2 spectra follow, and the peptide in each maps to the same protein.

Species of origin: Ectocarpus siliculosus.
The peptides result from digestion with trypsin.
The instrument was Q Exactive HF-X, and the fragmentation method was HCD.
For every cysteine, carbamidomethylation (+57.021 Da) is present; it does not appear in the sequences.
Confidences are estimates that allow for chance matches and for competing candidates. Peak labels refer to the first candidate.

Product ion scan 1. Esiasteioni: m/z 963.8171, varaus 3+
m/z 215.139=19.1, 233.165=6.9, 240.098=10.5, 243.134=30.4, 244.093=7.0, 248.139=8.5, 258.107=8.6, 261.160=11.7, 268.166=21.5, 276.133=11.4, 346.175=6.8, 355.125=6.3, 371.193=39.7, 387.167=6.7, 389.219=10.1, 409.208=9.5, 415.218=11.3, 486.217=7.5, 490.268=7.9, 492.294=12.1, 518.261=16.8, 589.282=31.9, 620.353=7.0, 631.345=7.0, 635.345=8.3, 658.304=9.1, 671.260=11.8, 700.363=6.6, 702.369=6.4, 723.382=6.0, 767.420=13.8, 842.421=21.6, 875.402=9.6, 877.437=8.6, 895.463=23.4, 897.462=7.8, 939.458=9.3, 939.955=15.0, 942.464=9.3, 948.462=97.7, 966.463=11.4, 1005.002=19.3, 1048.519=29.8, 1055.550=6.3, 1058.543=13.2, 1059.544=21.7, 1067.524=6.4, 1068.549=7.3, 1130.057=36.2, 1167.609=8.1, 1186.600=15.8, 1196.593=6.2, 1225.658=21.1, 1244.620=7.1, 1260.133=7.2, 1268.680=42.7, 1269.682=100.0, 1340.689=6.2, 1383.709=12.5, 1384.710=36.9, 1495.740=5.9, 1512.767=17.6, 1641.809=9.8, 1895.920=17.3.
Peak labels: 215.139 is a2, 233.165 is internal-FL-CO, 240.098 is internal-EQ-H2O, 243.134 is b2, 244.093 is internal-QD, 248.139 is internal-QF-CO, 258.107 is internal-EQ, 261.160 is internal-FL, 276.133 is internal-QF, 371.193 is b3, 389.219 is internal-QFL, 409.208 is y3, 490.268 is a4, 518.261 is b4, 631.345 is b5, 671.260 is internal-PDTNQD, 842.421 is y14^2, 939.458 is y16-H2O^2, 939.955 is y16-NH3^2, 942.464 is y7, 948.462 is y16^2, 1005.002 is y17^2, 1048.519 is y18^2, 1055.550 is y8, 1130.057 is y19^2, 1186.600 is y20^2, 1225.658 is y10, 1260.133 is y21^2, 1340.689 is y11, 1895.920 is y16
Peptide call: LEQFLYSLPDTNQDGLITRFEFDK
Est. probability: 99%

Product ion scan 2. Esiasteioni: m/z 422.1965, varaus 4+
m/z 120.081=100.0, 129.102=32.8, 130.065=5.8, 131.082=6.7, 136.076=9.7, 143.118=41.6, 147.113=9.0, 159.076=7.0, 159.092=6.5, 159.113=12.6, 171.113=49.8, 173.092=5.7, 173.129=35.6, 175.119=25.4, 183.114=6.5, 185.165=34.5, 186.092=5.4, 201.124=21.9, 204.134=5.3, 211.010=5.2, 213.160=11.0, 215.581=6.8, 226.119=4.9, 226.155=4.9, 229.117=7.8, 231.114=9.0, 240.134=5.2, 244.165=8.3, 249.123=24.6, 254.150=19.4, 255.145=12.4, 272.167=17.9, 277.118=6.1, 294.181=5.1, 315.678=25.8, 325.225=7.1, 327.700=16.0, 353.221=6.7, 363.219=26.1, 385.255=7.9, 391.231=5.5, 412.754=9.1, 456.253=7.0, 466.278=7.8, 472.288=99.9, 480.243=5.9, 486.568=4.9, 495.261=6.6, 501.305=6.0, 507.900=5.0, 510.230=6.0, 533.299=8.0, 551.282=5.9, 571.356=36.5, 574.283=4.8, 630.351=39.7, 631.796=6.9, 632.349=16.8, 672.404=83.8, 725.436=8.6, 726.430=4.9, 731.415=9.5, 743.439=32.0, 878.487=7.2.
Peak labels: 120.081 is F immonium, 136.076 is Y immonium, 175.119 is y1, 249.123 is a2, 277.118 is b2, 466.278 is y3, 510.230 is y7^2, 574.283 is y8^2, 631.796 is y9^2
Peptide call: FEFDKYM[Oxidation]NEYKR
Est. probability: 99%
Likely also present: VATVSLPR (2+), giving 171.113 is b2, 385.255 is y3, 472.288 is y4, 571.356 is y5, 672.404 is y6, 743.439 is y7

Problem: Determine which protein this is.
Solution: EF-hand domain-containing protein (Esi_0060_0090, D8LQT7).

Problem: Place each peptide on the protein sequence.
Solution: LEQFLYSLPDTNQDGLITRFEFDK (160-183), FEFDKYMNEYKR (179-190).

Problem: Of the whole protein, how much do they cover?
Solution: 31 of its 231 residues (13%).